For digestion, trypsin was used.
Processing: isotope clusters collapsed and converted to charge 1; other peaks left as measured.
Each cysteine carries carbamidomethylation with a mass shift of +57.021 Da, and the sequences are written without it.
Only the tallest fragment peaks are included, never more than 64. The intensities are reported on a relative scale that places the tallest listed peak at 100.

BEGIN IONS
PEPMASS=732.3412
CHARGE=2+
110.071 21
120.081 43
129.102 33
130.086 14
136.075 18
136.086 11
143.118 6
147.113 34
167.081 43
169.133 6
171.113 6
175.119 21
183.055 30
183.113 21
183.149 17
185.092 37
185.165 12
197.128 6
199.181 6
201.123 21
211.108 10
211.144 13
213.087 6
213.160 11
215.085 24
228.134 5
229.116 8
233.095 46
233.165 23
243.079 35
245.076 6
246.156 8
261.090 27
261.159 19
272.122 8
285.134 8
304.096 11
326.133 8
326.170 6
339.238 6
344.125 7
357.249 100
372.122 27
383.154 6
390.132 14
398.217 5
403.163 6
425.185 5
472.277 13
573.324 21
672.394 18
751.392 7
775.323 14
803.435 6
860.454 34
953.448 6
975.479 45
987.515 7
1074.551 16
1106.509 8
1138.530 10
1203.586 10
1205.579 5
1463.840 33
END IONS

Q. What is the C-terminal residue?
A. That is lysine (K).

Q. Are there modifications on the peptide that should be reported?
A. No modifications to list.

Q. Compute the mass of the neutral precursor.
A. The neutral mass is 1462.668 Da, from (m/z − 1.00728) × 2.

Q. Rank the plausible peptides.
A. EMEVDGMVTDPLK
How sure: 0.99
Other candidates: none

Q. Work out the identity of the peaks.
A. 129.102 -> y1-H2O, 130.086 -> y1-NH3, 147.113 -> y1, 183.113 -> int(VT-H2O), 183.149 -> int(PL-CO), 185.092 -> int(DP-CO), 201.123 -> int(VT), 211.108 -> int(EV-H2O), 211.144 -> int(PL), 213.087 -> int(DP), 229.116 -> int(EV), 233.095 -> a2, 243.079 -> b2-H2O, 261.090 -> b2, 272.122 -> int(VDG), 304.096 -> int(DGM), 326.170 -> int(DPL), 339.238 -> y3-H2O, 357.249 -> y3, 372.122 -> b3-H2O, 390.132 -> b3, 403.163 -> int(VDGM), 472.277 -> y4, 573.324 -> y5, 672.394 -> y6, 803.435 -> y7, 860.454 -> y8, 975.479 -> y9, 1074.551 -> y10, 1203.586 -> y11

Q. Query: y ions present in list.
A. y1, y3, y4, y5, y6, y7, y8, y9, y10 and y11.

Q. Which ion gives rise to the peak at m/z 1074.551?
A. You are looking at y10 at m/z 1074.551, which corresponds to the last 10 residues (VDGMVTDPLK), charge 1+.

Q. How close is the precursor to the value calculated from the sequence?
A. The deviation from the calculated m/z of 732.3415 is -0.4 ppm.

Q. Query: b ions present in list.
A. b2 and b3.